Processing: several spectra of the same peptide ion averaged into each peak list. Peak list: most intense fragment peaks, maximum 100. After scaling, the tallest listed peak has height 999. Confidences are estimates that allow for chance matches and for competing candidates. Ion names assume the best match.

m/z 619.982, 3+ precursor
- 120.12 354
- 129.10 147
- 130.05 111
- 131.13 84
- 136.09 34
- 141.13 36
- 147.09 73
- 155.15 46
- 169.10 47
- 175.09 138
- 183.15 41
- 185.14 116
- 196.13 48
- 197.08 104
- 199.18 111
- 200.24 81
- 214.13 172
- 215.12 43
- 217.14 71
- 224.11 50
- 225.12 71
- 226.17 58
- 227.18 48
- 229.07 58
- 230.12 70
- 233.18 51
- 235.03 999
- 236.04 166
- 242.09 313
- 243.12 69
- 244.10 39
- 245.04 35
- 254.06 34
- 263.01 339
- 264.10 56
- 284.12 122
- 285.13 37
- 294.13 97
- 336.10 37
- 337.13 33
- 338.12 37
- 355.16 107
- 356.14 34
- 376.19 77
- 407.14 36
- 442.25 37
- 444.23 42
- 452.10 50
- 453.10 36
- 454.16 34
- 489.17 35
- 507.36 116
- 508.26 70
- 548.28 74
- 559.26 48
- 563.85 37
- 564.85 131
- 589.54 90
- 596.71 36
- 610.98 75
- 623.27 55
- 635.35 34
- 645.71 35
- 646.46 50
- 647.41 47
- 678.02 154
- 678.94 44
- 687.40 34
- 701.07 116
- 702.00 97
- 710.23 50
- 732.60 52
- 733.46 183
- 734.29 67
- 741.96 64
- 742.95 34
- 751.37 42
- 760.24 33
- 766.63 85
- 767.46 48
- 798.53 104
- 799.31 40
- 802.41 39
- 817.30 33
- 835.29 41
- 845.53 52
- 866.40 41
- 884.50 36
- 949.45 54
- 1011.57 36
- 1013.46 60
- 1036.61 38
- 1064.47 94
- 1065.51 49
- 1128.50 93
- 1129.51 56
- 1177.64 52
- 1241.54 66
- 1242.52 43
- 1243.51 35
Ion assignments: 120.12 Imm-F; 129.10 y1-H2O; 147.09 y1; 235.03 a2; 263.01 b2; 294.13 y2; 376.19 b3; 407.14 y3; 507.36 y8^2; 564.85 y9^2; 623.27 y5; 678.02 y11^2; 741.96 y12^2; 751.37 y6; 798.53 y13^2; 845.53 b7; 866.40 y7; 1013.46 y8; 1128.50 y9; 1129.51 y9 iso1; 1241.54 y10; 1242.52 y10 iso1
Peptide call: DFLQIIDFDKDTIM[+15.9949]K (confidence 0.99)
PTMs: oxidation on M14
Chemical formula: C84H132N18O27S
Explained intensity: 39%
Bonds covered: 12 of 14

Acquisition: Source organism: Zea mays. The method of fragmentation was HCD. Fragments were measured at unit resolution, so match them within 0.5 m/z.